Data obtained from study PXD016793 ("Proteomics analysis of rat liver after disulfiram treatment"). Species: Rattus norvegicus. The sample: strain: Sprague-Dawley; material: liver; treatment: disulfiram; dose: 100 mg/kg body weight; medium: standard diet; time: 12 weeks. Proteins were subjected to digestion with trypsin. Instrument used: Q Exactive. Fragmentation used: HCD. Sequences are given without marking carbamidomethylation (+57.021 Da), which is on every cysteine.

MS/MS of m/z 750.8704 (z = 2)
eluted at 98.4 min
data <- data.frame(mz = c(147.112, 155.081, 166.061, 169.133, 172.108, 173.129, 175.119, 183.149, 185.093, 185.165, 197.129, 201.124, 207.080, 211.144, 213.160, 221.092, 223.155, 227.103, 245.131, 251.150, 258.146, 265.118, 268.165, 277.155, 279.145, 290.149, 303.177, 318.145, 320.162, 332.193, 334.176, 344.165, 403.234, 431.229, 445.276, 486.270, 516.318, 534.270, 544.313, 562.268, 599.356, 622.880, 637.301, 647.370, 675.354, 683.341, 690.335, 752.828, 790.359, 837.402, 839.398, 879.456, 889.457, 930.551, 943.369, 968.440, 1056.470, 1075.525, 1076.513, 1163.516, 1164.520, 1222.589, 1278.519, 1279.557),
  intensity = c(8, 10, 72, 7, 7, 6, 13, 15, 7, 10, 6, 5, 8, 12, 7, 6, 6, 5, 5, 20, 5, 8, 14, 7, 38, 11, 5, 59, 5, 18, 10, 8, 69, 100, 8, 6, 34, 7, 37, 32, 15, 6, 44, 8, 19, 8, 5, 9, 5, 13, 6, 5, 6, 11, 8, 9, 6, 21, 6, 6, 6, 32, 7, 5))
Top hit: [Formyl]-HIFGESDELIGQK, probability 85%
PTMs: formylation on the N-terminus; Chemical formula: C66H101N17O23; Bond coverage: 8 of 12; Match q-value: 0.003; Precursor neutral mass: 1499.726 Da
Fragment annotation:
y1: 147.112
b1: 166.061
a2: 251.150
y2-17: 258.146
b2: 279.145
y3: 332.193
y4: 445.276
y8: 889.457
b8: 943.369
b9: 1056.470
y10: 1075.525
y11: 1222.589